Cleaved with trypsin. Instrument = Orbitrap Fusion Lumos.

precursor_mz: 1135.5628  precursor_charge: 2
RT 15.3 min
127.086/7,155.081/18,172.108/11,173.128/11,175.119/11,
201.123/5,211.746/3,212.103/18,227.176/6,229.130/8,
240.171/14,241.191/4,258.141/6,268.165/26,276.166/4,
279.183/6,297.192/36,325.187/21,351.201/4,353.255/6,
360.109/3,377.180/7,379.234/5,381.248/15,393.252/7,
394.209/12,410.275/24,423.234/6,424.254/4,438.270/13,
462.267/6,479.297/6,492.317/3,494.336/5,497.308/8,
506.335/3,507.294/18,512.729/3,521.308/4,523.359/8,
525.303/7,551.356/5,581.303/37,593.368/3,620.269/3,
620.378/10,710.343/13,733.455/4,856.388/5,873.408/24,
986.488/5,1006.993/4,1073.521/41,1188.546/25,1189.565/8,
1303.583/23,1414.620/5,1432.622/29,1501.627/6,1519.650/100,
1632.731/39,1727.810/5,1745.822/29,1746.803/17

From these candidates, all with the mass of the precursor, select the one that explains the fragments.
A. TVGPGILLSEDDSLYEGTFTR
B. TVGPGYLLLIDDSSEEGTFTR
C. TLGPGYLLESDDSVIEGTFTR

Best fit: A

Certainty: very strong, 99%
Labelled peaks: 127.086 [internal GP-CO], 155.081 [internal GP], 173.128 [a2], 175.119 [y1], 201.123 [b2], 212.103 [internal GPG], 227.176 [internal IL], 258.141 [b3], 268.165 [internal PGI], 276.166 [y2], 325.187 [internal GPGI], 381.248 [internal PGIL], 394.209 [b5-H2O], 423.234 [y3], 494.336 [internal PGILL], 497.308 [a6], 507.294 [b6-H2O], 525.303 [b6], 581.303 [y5], 620.378 [b7-H2O], 710.343 [y6], 733.455 [b8-H2O], 856.388 [y7-NH3], 873.408 [y7], 986.488 [y8], 1006.993 [y18 2+], 1073.521 [y9], 1188.546 [y10], 1303.583 [y11], 1414.620 [y12-H2O], 1432.622 [y12], 1501.627 [y13-H2O], 1519.650 [y13], 1632.731 [y14], 1727.810 [y15-H2O], 1745.822 [y15]